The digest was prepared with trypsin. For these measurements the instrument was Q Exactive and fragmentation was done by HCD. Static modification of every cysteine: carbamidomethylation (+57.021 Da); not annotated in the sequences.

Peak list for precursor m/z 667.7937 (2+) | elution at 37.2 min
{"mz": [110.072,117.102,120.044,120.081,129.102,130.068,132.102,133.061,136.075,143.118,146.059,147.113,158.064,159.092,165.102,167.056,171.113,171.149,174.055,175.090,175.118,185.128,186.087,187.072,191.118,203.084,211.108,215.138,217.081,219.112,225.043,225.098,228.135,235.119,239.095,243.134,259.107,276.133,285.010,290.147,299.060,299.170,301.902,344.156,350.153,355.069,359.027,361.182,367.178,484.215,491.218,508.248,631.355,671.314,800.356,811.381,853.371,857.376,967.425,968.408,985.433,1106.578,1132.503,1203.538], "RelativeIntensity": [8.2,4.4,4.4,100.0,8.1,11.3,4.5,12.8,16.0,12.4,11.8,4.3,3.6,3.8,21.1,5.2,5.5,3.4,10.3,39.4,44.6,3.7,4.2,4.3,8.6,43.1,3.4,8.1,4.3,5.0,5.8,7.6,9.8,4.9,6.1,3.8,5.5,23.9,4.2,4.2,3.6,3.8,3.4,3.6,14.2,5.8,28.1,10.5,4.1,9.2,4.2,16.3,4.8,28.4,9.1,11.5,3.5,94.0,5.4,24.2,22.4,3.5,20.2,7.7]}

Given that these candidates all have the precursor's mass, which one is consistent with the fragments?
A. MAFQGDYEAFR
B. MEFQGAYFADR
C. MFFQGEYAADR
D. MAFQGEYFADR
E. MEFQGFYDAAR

Which one? D, MAFQGEYFADR.

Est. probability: 99%
Fragment assignments: Imm-F (120.081); Imm-Y (136.075); a_2 (175.090); y_1 (175.118); internal QG (186.087); internal GE (187.072); internal AF-CO (191.118); b_2 (203.084); internal AF (219.112); internal FQ (276.133); y_2 (290.147); y_3-NH3 (344.156); b_3 (350.153); y_3 (361.182); y_8-H2O 2+ (484.215); y_4-NH3 (491.218); y_4 (508.248); y_5 (671.314); y_6 (800.356); y_7 (857.376); y_8-H2O (967.425); y_8-NH3 (968.408); y_8 (985.433); y_9 (1132.503); y_10 (1203.538)